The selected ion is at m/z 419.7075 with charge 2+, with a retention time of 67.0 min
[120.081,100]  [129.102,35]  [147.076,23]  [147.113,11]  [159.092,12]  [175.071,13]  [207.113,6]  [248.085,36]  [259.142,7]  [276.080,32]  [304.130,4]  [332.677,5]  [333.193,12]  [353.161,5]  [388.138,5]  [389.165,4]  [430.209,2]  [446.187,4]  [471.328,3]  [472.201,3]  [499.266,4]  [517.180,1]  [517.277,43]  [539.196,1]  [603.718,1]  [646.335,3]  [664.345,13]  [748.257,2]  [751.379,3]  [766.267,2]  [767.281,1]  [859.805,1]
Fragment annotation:
y1	147.113
y2	333.193
y4	517.277
y4(2+)	259.142
y5	664.345
y5(2+)	332.677
y6	751.379
b2	175.071
y1-18	129.102
y4-18	499.266
y5-18	646.335
b3-18	304.130
a2	147.076
imm F	120.081
imm W	159.092
Assignment: SSFPSWK, 0.99
Mods: none; Calculated mass: 837.4021 Da; Precursor mass error: -2.0 ppm; Explained intensity: 72%; Backbone bonds with an ion: 5 of 6; Protein: CST complex subunit CTC1 (CTC1, Q2NKJ3); Position in protein: 667-673; Species: Homo sapiens

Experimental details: The biological source of the sample is Homo sapiens. Sample details: strain: MDA-MB-231; material: cell lysate; extract: RNA pull-down with biotinylated antisense probe, on-bead tryptic digest. Protein digestion was performed with trypsin. Fragment spectra were generated by HCD and measured on Orbitrap Exploris 480.